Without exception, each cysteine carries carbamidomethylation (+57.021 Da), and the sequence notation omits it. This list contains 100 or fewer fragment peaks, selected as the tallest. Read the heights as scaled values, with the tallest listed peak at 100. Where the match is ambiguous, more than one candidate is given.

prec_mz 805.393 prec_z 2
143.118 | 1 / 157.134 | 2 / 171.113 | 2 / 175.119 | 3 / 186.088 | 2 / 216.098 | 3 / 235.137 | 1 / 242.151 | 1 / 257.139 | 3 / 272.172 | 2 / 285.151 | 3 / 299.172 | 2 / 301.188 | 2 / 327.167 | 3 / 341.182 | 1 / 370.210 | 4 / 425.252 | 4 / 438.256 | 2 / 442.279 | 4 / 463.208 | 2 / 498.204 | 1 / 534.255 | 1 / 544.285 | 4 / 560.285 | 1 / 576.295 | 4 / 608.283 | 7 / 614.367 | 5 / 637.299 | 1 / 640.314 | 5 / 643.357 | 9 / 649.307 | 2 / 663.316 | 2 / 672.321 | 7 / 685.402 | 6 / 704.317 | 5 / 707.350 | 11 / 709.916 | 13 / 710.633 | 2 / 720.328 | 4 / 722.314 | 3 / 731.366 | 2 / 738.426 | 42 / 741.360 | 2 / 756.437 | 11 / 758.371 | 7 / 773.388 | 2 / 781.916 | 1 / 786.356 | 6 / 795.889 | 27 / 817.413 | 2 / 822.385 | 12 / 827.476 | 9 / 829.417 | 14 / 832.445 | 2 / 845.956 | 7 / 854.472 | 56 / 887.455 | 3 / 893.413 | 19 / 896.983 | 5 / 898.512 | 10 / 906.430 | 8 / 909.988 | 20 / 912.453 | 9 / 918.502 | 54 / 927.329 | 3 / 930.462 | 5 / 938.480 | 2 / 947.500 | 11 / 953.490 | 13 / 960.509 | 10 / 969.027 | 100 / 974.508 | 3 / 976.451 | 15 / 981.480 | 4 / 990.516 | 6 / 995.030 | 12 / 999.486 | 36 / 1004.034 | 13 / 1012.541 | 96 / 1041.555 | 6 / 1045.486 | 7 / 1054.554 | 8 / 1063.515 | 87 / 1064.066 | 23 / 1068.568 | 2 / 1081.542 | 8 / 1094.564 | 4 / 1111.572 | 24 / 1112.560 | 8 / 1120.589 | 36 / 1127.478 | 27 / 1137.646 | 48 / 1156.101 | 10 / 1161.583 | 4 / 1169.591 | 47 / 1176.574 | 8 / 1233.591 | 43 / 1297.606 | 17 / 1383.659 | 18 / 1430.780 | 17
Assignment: ALQGLSM[+15.9949]ADVNM[+15.9949]TAR - 0.90
Bonds covered: 8 of 14; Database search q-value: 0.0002; Order not fixed by the main ion series: A1-Q3, S6-M7, N11-A14
Assigned peaks: 157.134 (a2) | 175.119 (y1) | 370.210 (b4) | 544.285 (y5-CH4SO) | 608.283 (y5) | 643.357 (y6-CH4SO) | 649.307 (y12++) | 704.317 (y13-H2O++) | 707.350 (y6) | 773.388 (precursor-CH4SO++) | 822.385 (y7) | 829.417 (y8-CH4SO) | 893.413 (y8) | 976.451 (y9-CH4SO) | 1127.478 (y10) | 1176.574 (y11-CH4SO) | 1233.591 (y12-CH4SO) | 1297.606 (y12)

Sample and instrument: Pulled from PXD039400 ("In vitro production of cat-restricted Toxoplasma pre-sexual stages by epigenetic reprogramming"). Species listed for the study: Homo sapiens and Toxoplasma gondii RH. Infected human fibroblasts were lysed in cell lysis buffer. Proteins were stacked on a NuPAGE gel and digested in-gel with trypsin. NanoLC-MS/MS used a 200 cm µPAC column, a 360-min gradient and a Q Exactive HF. Enzyme: trypsin. The instrument in this experiment was Q Exactive HF.